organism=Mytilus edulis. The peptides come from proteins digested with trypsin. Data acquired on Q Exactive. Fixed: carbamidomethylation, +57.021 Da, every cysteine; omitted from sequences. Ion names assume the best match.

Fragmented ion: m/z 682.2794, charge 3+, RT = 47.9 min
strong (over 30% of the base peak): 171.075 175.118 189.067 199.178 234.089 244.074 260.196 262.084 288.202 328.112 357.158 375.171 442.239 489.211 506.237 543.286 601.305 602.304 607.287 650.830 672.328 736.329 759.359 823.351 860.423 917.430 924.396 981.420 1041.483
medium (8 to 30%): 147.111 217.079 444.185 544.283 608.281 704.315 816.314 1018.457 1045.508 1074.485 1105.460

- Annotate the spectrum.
  175.118 (y1), 506.237 (y4), 607.287 (y5), 736.329 (y6), 823.351 (y7), 924.396 (y8), 981.420 (y9), 262.084 (b2), 375.171 (b3), 489.211 (b4), 816.314 (b7), 442.239 (y4-64), 543.286 (y5-64), 672.328 (y6-64), 759.359 (y7-64), 917.430 (y9-64), 244.074 (b2-18), 357.158 (b3-18), 234.089 (a2), 217.079 (SE internal), 328.112 (PDD internal)

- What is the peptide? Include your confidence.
  CTLNPDDM[Oxidation]TGTSETPM[Oxidation]SR [near certain, 99%]